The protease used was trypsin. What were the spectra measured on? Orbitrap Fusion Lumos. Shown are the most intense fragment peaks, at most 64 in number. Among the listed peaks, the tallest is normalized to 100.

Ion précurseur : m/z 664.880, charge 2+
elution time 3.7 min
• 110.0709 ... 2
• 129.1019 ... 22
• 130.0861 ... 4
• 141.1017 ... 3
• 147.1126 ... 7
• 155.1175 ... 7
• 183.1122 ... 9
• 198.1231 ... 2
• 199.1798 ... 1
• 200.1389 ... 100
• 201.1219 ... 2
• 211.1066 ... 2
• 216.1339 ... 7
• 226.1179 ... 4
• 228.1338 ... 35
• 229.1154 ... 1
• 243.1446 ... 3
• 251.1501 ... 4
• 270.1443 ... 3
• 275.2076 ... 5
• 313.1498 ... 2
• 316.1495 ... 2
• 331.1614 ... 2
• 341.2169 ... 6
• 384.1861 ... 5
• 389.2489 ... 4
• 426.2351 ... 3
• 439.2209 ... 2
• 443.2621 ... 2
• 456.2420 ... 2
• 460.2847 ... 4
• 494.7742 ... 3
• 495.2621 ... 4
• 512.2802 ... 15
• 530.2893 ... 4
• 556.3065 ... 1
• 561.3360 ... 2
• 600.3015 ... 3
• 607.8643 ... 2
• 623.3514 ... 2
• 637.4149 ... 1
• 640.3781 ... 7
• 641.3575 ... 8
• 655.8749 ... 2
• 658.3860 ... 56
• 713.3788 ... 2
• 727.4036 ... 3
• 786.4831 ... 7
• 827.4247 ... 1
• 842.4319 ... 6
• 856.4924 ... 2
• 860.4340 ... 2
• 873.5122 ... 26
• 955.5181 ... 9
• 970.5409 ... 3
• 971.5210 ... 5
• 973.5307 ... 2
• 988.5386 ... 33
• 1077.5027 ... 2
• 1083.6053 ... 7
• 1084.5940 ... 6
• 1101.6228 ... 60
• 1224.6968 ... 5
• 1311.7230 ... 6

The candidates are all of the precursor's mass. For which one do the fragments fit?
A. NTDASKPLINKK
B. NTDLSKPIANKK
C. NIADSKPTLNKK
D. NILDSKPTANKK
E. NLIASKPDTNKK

D - NILDSKPTANKK. Matching the b and y ions to the spectrum gives 5 for A, 5 for B, 7 for C, 15 for D and 9 for E.

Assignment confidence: near certain, 99%
Assigned peaks: {"y1": 147.1126, "y2": 275.2076, "y3": 389.2489, "y4": 460.2847, "y5": 561.3360, "y6": 658.3860, "y7": 786.4831, "y8": 873.5122, "y9": 988.5386, "y9^2": 494.7742, "y10": 1101.6228, "y11^2": 607.8643, "b2": 228.1338, "b3": 341.2169, "b4": 456.2420, "y1-18": 129.1019, "y1-17": 130.0861, "y4-17": 443.2621, "y6-18": 640.3781, "y6-17": 641.3575, "y8-17": 856.4924, "y9-17": 971.5210, "y10-18": 1083.6053, "y10-17": 1084.5940, "b2-17": 211.1066, "b4-17": 439.2209, "b8-18^2": 426.2351, "a2": 200.1389, "precursor-18^2": 655.8749, "internal-SK-18": 198.1231, "internal-LD-28": 201.1219, "internal-SK": 216.1339, "internal-LD": 229.1154, "internal-NK": 243.1446, "internal-PTA": 270.1443, "internal-DSK-18": 313.1498, "internal-LDS": 316.1495, "internal-DSK": 331.1614, "internal-PTAN": 384.1861, "internal-PTANK": 512.2802}